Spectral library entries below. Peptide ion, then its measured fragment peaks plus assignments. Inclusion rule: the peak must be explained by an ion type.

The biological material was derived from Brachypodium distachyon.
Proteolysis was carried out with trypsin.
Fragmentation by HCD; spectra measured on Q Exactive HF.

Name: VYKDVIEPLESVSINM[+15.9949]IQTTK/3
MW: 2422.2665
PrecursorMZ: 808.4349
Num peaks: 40
129.102 863 y1-H2O
130.087 188 y1-NH3
136.076 504 imm Y
147.113 360 y1
159.113 151 internal-SV-CO
173.128 274 internal-SI-CO
183.149 380 internal-PL-CO
187.108 156 internal-SV
199.109 104 internal-EP-CO
201.123 154 internal-SI
211.144 407 internal-PL
227.103 232 internal-EP
235.144 253 a2
243.134 174 internal-IE
248.161 259 y2
262.086 121 internal-NM[+15.9949]
263.139 159 b2
340.186 519 internal-IEP
349.208 534 y3
427.217 175 internal-PLES
456.284 101 internal-KDVI
460.242 181 y4-NH3
472.759 174 b8 2+
477.269 319 y4
506.262 184 b4
590.352 279 y5
605.324 218 b5
718.415 338 b6
737.383 162 y6
787.428 305 y7-CH4SO
847.456 757 b7
851.427 762 y7
900.511 177 y8-CH4SO
964.516 296 y8
987.543 454 y9-CH4SO
1051.543 999 y9
1057.592 152 b9
1237.643 186 y11
1255.643 178 b11-H2O
1273.662 108 b11
Posterior probability: 0.99

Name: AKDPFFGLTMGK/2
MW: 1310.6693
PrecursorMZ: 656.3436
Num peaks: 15
120.081 127 imm F
129.102 999 y1-H2O
130.087 85 y1-NH3
147.113 146 y1
183.113 56 b2-NH3
200.139 239 b2
204.134 276 y2
297.155 81 b3-H2O
315.166 230 b3
335.174 48 y3
436.223 91 y4
606.329 106 y6
753.394 97 y7
997.516 305 y9
1112.547 103 y10
Posterior probability: 0.99

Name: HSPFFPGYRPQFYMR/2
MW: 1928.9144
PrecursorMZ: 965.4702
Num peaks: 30
110.072 457 imm H
112.087 54 imm R-NH3
120.081 103 imm F
136.076 137 imm Y
158.093 59 y1-NH3
175.119 645 y1
197.104 100 a2
225.098 999 b2
226.099 45 b2 isotope
245.128 157 internal-PF
306.160 67 y2
332.162 56 internal-SPF
392.200 55 internal-PFF
469.220 99 b4
588.292 68 a5
598.276 121 b5-H2O
616.291 129 b5
649.312 50 b11-NH3 2+
731.365 49 b12 2+
841.405 180 y6
853.418 239 y13 2+
888.435 46 y14-NH3 2+
956.474 237 p-H2O 2+
956.958 484 p-NH3 2+
1089.537 67 b9
1297.610 275 b11-NH3
1314.645 117 b11
1688.797 248 y13-NH3
1755.810 119 b14
1774.833 67 y14-H2O
Posterior probability: 0.99

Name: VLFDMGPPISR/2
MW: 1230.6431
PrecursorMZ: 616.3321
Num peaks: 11
120.081 553 imm F
175.119 149 y1
185.165 999 a2
213.160 579 b2
262.151 77 y2
376.186 93 internal-LFD
569.340 473 y5
626.362 625 y6
757.403 424 y7
872.432 417 y8
1019.501 510 y9
Posterior probability: 0.99

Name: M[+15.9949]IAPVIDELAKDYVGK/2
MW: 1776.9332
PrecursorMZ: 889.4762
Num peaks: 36
129.102 208 y1-H2O
130.086 44 y1-NH3
136.076 45 imm Y
141.102 71 internal-AP-CO
147.113 97 y1
169.097 44 internal-AP
186.124 45 y2-H2O
197.129 242 b2-CH4SO
204.134 239 y2
233.132 566 a2
261.127 738 b2
268.165 268 b3-CH4SO
303.204 64 y3
310.212 47 internal-PVI
314.153 50 b3-H2O
332.164 999 b3
381.250 26 internal-IAPV
425.240 65 internal-PVID
466.266 63 y4
528.285 53 b5
554.279 48 internal-PVIDE
581.292 68 y5
625.835 41 y11 2+
667.365 53 internal-PVIDEL
709.386 91 y6
723.895 172 y13 2+
724.399 174 y13 2+ isotope
759.419 115 y14 2+
780.426 102 y7
893.511 58 y8
1022.550 75 y9
1137.582 169 y10
1250.657 135 y11
1349.716 38 y12
1446.785 453 y13
1517.827 93 y14
Posterior probability: 0.99